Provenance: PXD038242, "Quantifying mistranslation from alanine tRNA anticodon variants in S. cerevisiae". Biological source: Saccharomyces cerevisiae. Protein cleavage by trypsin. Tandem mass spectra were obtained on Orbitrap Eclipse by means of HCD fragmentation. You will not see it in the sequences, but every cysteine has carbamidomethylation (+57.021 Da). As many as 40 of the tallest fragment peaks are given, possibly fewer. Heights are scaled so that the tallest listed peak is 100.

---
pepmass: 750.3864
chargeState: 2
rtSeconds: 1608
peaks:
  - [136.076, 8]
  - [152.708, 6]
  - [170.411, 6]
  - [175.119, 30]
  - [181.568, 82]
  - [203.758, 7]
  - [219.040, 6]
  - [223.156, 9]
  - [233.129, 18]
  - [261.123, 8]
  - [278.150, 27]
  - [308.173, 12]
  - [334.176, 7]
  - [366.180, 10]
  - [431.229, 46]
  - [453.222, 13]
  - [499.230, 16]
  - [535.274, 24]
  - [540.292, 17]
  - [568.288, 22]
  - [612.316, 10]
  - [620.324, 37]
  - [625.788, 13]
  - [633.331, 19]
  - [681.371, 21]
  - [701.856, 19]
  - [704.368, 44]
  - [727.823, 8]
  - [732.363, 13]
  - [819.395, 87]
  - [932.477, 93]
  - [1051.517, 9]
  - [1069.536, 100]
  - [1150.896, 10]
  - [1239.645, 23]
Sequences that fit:
* PYK[Acetyl]HIDASGSINR, 99%
Modifications: acetylation on K3
Chemical formula: C65H102N20O21
Calculated monoisotopic mass: 1498.7528 Da
Precursor mass error: +3.6 ppm
Bonds covered: 8 of 12
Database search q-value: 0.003
Order taken from the database: S8-N12
Interpreted peaks: 136.076 -> immonium Y; 175.119 -> y1; 233.129 -> a2; 261.123 -> b2; 308.173 -> internal K[Acetyl]H; 334.176 -> internal YK[Acetyl]; 366.180 -> internal HID; 431.229 -> b3; 535.274 -> y10++; 540.292 -> a4; 568.288 -> b4; 620.324 -> y11++; 633.331 -> y6; 681.371 -> b5; 701.856 -> y12++; 704.368 -> y7; 819.395 -> y8; 932.477 -> y9; 1069.536 -> y10; 1239.645 -> y11